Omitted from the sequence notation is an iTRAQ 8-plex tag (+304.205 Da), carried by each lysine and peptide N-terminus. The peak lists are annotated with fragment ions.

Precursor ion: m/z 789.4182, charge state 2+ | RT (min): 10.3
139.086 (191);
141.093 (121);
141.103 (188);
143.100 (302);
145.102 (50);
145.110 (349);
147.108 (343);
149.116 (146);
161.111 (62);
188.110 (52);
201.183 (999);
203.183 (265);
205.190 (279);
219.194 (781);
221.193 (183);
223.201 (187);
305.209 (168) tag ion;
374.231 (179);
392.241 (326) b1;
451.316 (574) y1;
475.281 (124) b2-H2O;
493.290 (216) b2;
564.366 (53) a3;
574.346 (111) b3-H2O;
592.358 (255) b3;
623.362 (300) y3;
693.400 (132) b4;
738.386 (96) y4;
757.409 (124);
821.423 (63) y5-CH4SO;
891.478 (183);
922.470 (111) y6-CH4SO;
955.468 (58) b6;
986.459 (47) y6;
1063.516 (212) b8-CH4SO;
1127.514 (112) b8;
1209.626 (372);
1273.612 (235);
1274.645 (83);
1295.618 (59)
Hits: {"STVTM[+15.9949]DGDK": "99%"}
Modifications: oxidation on M5
Calculated mass: 1576.8228 Da
Explained intensity: 34%
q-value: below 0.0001
Source protein: Cellular retinoic acid-binding protein 1 (A0A3Q1GP87)
Species: Acanthochromis polyacanthus
Precursor neutral mass: 1576.822 Da
Order not shown by the fragments: G7-D8

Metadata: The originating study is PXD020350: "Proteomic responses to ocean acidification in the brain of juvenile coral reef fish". The sample was prepared from Acanthochromis polyacanthus. Sample details: material: whole brain; time: juvenile, 5 weeks old; extract: protein, tryptic peptides, SCX fractionated; mixed channels: control and elevated CO2 (short-term, long-term, inter-generational) for sensitive and tolerant parental phenotypes. Proteolytic enzyme: trypsin. Instrument used: Q Exactive HF.